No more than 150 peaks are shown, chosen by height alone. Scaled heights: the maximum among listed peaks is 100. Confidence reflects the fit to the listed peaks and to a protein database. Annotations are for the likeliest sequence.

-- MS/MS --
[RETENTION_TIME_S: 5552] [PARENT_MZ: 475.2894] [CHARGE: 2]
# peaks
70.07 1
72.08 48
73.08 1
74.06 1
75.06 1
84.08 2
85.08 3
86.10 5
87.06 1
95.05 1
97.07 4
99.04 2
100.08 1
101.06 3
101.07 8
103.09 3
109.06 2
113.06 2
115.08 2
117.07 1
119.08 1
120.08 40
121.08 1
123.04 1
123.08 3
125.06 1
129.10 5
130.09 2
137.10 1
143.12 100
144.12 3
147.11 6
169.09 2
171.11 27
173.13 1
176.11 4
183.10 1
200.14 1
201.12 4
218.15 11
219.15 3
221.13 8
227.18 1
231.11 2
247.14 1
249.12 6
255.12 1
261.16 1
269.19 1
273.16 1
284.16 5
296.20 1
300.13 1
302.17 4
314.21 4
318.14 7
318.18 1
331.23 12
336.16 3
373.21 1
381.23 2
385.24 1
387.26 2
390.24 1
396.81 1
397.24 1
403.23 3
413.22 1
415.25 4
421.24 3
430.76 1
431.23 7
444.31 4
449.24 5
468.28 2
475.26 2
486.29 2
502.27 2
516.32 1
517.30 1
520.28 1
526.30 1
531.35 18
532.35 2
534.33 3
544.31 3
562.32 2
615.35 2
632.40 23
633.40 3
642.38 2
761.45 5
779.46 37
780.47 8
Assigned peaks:
y_1	147.11
y_2	218.15
y_3	331.23
y_4	444.31
y_5	531.35
y_6	632.40
y_7	779.46
y_7 2+	390.24
b_2	171.11
b_3	318.18
y_1-H2O	129.10
y_1-NH3	130.09
y_2-H2O	200.14
y_2-NH3	201.12
y_3-NH3	314.21
y_7-H2O	761.45
y_7-H2O 2+	381.23
y_8-H2O 2+	430.76
a_2	143.12
VF-CO internal	219.15
FT-CO internal	221.13
LL internal	227.18
FT-H2O internal	231.11
VF internal	247.14
FT internal	249.12
TSL-H2O internal	284.16
TSL internal	302.17
FTS-H2O internal	318.14
FTS internal	336.16
SLLA internal	385.24
TSLL internal	415.25
FTSL internal	449.24
V immonium	72.08
T immonium	74.06
K-NH3 immonium	84.08
L/I immonium	86.10
F immonium	120.08
V immonium M+1	73.08
F immonium M+1	121.08
a_2 M+1	144.12
y_5 M+1	532.35
y_6 M+1	633.40
y_7 M+1	780.47
Proposed sequence: AVFTSLLAK (confidence 99%)
Molecular formula: C45H76N10O12 | Monoisotopic mass: 948.5644 Da | Share of listed intensity explained: 82% | Bond coverage: 7 of 8 | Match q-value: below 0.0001 | Protein: Uncharacterized protein (CHLRE_03g207700v5, A8IX41) | Location: 346-354 | Protein's organism: Chlamydomonas reinhardtii | Neutral mass: 948.564 Da | Stretches of unproven order: A1-V2

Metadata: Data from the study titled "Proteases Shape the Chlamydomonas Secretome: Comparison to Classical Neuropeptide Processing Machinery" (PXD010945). Origin (species): Chlamydomonas reinhardtii. Conditions of this sample: material: soluble secretome of mating gametes; extract: SDS-PAGE gel slice, tryptic digest. Proteolysis was carried out with trypsin. The measurements were made on Orbitrap Fusion.